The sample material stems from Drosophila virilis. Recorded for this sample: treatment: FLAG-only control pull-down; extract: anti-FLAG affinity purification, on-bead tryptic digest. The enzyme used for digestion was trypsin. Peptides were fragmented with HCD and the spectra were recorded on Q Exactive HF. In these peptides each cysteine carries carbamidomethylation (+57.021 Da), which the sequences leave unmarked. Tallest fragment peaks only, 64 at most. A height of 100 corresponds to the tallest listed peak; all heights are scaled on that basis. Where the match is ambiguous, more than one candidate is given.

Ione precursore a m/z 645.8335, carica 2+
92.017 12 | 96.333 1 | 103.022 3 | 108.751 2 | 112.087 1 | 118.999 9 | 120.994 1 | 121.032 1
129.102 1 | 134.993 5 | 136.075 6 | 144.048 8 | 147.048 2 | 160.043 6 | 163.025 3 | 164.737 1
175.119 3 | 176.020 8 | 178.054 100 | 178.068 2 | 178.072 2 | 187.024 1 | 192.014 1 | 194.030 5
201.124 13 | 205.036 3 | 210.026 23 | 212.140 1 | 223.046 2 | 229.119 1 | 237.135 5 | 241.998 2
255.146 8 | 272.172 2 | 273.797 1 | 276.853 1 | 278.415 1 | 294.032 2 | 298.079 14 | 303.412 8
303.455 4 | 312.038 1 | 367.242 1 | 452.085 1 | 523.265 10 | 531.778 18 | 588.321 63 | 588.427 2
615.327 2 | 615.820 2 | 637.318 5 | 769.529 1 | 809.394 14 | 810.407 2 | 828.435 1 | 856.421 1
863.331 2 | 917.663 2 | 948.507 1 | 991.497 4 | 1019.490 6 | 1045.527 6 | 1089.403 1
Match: DIPRPNYYPR
Chance of being right: 99%
Modified residues: none
Chemical formula: C59H87N17O16
Backbone bonds with an ion: 5 of 9
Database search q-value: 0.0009
Species: Drosophila virilis
Neutral mass: 1289.652 Da
Residues whose order the peaks leave open: P3-R4, P5-Y8
Peak identities: 112.087 [R-NH3 immonium]; 136.075 [Y immonium]; 175.119 [y1]; 201.124 [a2]; 229.119 [b2]; 255.146 [y2-NH3]; 272.172 [y2]; 367.242 [internal IPR]; 523.265 [y8-NH3++]; 531.778 [y8++]; 588.321 [y9++]; 637.318 [precursor-NH3++]; 809.394 [y6]; 991.497 [a8]; 1019.490 [b8]; 1045.527 [y8-NH3]